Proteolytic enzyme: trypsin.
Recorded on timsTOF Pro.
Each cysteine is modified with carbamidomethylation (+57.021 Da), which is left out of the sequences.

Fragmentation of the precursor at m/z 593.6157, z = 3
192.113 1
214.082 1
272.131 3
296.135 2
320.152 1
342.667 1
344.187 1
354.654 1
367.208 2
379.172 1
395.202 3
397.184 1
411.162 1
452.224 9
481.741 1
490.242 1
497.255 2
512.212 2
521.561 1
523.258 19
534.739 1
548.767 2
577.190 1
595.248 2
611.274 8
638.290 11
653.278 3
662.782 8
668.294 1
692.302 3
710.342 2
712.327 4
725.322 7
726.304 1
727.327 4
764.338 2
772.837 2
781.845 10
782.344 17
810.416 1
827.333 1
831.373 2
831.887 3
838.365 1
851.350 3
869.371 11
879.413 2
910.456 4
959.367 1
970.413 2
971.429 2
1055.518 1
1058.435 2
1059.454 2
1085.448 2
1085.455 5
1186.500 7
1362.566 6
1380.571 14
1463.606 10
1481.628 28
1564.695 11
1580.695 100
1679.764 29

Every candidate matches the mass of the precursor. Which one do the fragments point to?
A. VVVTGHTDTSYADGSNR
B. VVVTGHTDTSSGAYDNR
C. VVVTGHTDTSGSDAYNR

Selected: C, VVVTGHTDTSGSDAYNR. Compare the matched b and y ions: 10 for A, 11 for B and 14 for C.

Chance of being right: 0.99
Marked peaks: y15 at 1580.695, y16 at 1679.764, y14 at 1481.628, y4 at 523.258, y7 at 782.344, y13 at 1380.571, y5 at 638.290, y8 at 869.371, y15-H2O(2+) at 781.845, y14-H2O at 1463.606, y3 at 452.224, y11 at 1186.500, y6 at 725.322, y13-H2O at 1362.566, b9 at 910.456, y12-H2O(2+) at 653.278, internal VTGH at 395.202, y2-NH3 at 272.131, y10 at 1085.448, internal TGH at 296.135, y7-H2O at 764.338, y16-H2O(2+) at 831.373, y9 at 970.413, internal TGHT at 397.184, internal GHTD at 411.162, b10-H2O(2+) at 490.242, y6-NH3(2+) at 354.654